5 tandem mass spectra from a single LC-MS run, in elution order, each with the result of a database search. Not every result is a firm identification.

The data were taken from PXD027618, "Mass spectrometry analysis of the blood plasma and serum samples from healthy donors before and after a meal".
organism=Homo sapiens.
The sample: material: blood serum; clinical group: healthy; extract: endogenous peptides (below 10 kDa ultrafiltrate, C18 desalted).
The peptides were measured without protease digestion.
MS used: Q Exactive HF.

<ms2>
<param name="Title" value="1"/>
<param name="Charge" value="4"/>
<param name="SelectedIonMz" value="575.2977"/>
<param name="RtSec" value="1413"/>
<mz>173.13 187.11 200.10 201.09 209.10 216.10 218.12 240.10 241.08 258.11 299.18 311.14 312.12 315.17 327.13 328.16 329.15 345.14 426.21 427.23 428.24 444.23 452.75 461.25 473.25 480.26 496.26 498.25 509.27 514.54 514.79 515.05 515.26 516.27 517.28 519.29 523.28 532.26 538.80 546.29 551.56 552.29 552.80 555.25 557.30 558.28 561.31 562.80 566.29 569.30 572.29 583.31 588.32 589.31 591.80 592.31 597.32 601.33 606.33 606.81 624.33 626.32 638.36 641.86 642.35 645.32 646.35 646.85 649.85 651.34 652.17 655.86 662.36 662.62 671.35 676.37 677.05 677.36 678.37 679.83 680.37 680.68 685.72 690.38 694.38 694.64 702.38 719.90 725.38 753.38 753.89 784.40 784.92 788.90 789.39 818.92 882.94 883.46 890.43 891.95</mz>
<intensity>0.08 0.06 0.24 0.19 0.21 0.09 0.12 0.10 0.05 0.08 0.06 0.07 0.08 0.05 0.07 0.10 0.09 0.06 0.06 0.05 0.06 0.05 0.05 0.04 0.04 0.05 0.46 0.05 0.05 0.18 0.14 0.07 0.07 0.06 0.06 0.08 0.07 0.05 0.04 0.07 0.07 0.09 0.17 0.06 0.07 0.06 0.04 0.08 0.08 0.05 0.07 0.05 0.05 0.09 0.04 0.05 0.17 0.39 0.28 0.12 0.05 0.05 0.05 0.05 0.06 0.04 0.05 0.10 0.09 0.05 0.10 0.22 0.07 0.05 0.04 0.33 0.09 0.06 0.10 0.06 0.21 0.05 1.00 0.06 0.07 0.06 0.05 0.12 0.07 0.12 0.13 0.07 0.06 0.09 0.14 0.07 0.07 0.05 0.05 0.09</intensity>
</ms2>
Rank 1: HATKTAKDALSSVQESQVAQQA 0.99
Ion assignments: 200.10: y2-H2O | 201.09: y2-NH3 | 209.10: b2 | 218.12: y2 | 315.17: internal AKD | 327.13: internal QES-H2O | 328.16: y3-H2O | 329.15: y3-NH3 | 345.14: internal QES | 427.23: b8++ | 480.26: b14+++ | 516.27: y5 | 519.29: b10++ | 523.28: b15+++ | 552.29: b16+++ | 562.80: b11++ | 597.32: b12-H2O++ | 606.33: b12++ | 646.85: b13-H2O++ | 655.86: b13++ | 719.90: b14++ | 784.40: b15++ | 818.92: b16-H2O++ | 882.94: b17-H2O++ | 891.95: b17++

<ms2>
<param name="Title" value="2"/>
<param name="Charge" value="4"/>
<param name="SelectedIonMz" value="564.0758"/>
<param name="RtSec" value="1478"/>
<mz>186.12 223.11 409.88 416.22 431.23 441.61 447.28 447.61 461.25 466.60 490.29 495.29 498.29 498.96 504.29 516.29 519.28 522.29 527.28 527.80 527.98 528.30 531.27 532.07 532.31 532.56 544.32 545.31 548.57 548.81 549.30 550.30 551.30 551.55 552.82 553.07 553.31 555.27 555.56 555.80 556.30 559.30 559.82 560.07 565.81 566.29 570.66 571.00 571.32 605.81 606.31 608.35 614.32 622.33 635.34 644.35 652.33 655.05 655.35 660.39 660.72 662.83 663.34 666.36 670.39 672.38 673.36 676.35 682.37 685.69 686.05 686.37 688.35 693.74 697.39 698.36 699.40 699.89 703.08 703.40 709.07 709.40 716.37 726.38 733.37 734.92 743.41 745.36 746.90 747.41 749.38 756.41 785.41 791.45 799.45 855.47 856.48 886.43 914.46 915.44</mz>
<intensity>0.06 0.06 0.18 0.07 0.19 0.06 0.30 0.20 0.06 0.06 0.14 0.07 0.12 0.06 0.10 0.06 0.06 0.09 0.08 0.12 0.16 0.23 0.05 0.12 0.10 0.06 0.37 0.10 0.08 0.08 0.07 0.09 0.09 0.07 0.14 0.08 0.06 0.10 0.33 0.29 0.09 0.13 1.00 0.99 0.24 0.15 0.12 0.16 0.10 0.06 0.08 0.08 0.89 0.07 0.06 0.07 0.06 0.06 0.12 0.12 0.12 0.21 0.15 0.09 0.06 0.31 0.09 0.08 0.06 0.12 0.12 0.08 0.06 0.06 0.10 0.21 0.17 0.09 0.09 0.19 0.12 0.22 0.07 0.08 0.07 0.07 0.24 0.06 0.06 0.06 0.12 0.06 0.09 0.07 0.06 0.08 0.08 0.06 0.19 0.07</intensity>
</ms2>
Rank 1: KERELEEARKKLAQIRQQ 0.99
Ion assignments: 431.23: y3 | 447.28: y11+++ | 466.60: b11+++ | 490.29: y12+++ | 504.29: b12+++ | 527.98: b13+++ | 544.32: y4 | 559.82: p-NH3++++ | 560.07: p-NH3++++ 13C | 570.66: b14+++ | 571.00: y14+++ | 608.35: b15+++ | 635.34: b10++ | 655.35: y5-NH3 | 660.39: b16+++ | 672.38: y5 | 699.40: b11++ | 703.08: b17+++ | 709.07: y17+++ | 726.38: y6-NH3 | 734.92: y12++ | 743.41: y6 | 747.41: b12-NH3++ | 785.41: b6 | 791.45: b13++ | 799.45: y13++ | 914.46: b7

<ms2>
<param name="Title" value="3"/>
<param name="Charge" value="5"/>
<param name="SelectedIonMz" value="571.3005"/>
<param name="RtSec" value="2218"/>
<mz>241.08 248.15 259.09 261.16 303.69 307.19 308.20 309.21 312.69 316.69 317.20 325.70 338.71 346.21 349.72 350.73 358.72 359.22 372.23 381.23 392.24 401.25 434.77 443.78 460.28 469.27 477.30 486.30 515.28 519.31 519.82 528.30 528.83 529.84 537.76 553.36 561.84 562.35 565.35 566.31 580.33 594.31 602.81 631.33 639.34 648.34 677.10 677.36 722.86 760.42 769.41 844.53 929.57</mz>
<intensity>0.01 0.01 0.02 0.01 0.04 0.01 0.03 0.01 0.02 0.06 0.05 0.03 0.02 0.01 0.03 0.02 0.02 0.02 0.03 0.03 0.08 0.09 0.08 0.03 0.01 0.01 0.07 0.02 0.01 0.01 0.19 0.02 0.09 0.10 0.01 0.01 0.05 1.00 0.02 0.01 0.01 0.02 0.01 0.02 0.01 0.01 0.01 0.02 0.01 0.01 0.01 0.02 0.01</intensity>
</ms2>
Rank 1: ALKDEEKMELQEIQLKEAKHIAEE 0.60
Ion assignments: 259.09: y2-H2O | 537.76: b9++ | 594.31: b10++ | 639.34: y11-H2O++ | 648.34: y11++ | 722.86: b12++ | 760.42: y13-H2O++ | 769.41: y13++

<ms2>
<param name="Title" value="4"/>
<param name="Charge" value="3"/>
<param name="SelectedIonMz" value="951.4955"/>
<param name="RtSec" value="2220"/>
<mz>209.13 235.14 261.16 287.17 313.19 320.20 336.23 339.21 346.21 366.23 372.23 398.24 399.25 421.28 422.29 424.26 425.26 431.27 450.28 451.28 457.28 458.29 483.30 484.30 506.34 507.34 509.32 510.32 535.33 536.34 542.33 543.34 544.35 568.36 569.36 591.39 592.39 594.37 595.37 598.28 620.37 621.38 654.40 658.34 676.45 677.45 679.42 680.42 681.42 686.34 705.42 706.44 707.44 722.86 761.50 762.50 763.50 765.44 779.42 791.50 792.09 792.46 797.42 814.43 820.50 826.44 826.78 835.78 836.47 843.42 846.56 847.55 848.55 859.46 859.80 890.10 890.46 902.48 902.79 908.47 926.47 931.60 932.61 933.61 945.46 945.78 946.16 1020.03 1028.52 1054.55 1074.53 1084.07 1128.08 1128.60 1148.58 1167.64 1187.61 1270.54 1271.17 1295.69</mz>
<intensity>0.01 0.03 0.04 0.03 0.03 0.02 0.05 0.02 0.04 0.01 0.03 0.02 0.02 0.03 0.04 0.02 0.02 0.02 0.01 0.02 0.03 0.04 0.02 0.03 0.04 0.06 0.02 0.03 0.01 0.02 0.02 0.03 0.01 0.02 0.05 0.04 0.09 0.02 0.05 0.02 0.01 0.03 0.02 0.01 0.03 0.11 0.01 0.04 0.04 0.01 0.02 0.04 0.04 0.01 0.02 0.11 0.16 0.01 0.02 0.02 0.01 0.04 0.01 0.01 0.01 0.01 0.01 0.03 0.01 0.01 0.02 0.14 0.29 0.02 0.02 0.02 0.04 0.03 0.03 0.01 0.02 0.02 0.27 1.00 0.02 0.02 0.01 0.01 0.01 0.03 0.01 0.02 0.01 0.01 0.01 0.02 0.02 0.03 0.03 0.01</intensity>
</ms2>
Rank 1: ALKDEEKMELQEIQLKEAKHIAEE 0.90
Ion assignments: 598.28: y5 | 658.34: b11++ | 686.34: b6 | 722.86: b12++ | 779.42: y7-H2O | 797.42: y7 | 814.43: b7 | 843.42: b14++ | 926.47: y8 | 945.46: b8 | 1020.03: y17++ | 1028.52: b17++ | 1054.55: y9 | 1074.53: b9 | 1084.07: y18++ | 1148.58: y19++ | 1167.64: y10 | 1187.61: b10 | 1295.69: y11

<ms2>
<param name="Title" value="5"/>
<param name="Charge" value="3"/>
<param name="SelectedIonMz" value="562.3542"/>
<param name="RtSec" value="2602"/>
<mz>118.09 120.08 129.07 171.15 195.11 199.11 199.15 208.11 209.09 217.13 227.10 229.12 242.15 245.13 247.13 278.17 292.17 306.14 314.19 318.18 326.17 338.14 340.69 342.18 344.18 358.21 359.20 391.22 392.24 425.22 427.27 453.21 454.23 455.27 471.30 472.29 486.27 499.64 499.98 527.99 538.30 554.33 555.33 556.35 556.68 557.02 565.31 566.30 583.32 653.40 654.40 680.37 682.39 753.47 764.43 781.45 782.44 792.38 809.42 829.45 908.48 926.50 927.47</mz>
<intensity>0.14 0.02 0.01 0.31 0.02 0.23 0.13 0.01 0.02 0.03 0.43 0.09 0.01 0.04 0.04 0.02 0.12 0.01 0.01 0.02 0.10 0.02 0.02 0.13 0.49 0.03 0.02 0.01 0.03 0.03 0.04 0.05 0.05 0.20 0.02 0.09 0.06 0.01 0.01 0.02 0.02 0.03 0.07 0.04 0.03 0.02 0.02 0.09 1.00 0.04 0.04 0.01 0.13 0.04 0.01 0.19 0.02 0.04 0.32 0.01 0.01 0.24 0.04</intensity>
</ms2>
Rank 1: PPPPPPPPPARLLLLL 0.80
Ion assignments: 195.11: b2 | 292.17: b3 | 486.27: b5 | 555.33: a6 | 556.35: p-H2O+++ | 556.68: p-NH3+++ | 565.31: b6-H2O | 583.32: b6